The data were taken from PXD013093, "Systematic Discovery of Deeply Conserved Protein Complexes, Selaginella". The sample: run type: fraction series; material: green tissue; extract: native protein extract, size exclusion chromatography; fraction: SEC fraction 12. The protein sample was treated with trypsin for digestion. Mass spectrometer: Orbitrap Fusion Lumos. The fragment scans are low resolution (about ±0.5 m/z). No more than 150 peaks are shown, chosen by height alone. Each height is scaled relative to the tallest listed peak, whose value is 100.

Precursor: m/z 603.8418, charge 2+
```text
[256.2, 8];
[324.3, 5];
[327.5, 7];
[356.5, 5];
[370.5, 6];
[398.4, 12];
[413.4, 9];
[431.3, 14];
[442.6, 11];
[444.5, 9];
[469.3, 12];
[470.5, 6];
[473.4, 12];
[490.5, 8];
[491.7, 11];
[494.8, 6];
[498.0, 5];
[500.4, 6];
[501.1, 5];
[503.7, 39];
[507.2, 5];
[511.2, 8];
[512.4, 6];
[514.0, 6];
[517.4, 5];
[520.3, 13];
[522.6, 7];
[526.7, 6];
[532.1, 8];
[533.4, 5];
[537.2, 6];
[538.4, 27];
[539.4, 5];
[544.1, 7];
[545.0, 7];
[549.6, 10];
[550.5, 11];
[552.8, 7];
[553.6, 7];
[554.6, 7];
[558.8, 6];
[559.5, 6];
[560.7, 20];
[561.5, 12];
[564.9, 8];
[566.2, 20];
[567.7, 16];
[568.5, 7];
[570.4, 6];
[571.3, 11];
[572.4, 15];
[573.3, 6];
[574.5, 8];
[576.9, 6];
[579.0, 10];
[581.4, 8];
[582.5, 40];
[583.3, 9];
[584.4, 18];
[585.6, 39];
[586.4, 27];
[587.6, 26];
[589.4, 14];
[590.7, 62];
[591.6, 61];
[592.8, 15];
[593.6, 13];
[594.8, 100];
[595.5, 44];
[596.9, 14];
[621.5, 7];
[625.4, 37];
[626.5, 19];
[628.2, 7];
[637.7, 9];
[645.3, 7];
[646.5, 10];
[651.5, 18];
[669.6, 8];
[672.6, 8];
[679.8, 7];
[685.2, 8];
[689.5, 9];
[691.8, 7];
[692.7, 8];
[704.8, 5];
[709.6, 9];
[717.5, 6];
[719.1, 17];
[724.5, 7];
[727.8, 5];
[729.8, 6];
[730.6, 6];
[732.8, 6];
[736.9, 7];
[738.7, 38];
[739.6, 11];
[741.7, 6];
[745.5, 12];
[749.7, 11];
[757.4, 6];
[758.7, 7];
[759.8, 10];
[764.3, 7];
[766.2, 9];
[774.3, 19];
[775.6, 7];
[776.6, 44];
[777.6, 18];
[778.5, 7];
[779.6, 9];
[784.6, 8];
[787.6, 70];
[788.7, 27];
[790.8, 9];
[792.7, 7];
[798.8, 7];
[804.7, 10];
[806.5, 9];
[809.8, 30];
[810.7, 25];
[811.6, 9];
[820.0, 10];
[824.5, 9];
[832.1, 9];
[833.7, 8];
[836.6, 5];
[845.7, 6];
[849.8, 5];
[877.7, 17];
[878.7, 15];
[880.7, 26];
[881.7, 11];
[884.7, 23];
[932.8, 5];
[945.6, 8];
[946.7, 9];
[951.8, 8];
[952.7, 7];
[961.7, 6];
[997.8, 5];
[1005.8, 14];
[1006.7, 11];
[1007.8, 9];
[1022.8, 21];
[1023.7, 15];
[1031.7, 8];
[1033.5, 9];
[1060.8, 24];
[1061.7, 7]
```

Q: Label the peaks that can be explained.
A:
256.2	b3
327.5	b4
398.4	b5
469.3	b6
538.4	y4
539.4	y4 13C
582.5	b7
583.3	b7 13C
594.8	p-H2O(2+)
625.4	y5
626.5	y5 13C
669.6	b8
738.7	y6
739.6	y6 13C
798.8	b9
809.8	y7
880.7	y8
881.7	y8 13C
951.8	y9
961.7	b10
1022.8	y10
1023.7	y10 13C
1060.8	b11
1061.7	b11 13C

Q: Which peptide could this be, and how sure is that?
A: IAAAAALSEYVK
Assignment confidence: 0.99

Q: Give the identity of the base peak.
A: You are looking at p-H2O(2+) at m/z 594.8, which corresponds to the whole peptide after loss of water.

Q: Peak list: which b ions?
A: b3, b4, b5, b6, b7, b8, b9, b10 and b11.